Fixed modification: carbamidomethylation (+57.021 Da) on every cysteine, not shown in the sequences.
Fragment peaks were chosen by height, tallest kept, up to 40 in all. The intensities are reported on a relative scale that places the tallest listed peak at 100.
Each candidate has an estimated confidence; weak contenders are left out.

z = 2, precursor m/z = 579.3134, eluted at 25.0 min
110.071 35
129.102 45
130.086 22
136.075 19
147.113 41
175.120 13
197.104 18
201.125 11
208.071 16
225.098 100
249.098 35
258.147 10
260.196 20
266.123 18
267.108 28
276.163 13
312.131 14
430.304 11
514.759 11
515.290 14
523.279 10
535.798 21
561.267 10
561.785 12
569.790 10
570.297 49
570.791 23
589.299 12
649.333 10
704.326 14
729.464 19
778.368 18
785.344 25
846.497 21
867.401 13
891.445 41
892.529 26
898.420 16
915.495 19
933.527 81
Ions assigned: {"147.113": "y1", "260.196": "y2", "430.304": "y4", "846.497": "y8", "933.527": "y9", "535.798": "y10^2+", "225.098": "b2", "312.131": "b3", "785.344": "b8", "898.420": "b9", "129.102": "y1-18", "130.086": "y1-17", "197.104": "a2", "201.125": "int. SL", "258.147": "int. SLG", "110.071": "H immonium"}
Suggested sequence: SHSSESLGILK [99%]
Mods: none
Error: +3.0 ppm
Matched intensity: 52%
Cleavages seen: 7 of 10
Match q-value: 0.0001
Protein: NGFI-A-binding protein 1 (Nab1, Q61122)
Location: 454-464
Neutral mass: 1156.612 Da
Stretches of unproven order: S4-L7

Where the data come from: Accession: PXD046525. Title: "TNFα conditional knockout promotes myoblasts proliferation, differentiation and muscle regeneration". Sampled organism(s): Mus musculus. The sample: material: primary myoblasts; genotype: floxed control (Tnf flox); time: 2 days differentiation; extract: nuclear protein fraction. Digestion protease: trypsin. Measured on Orbitrap Exploris 480 (HCD).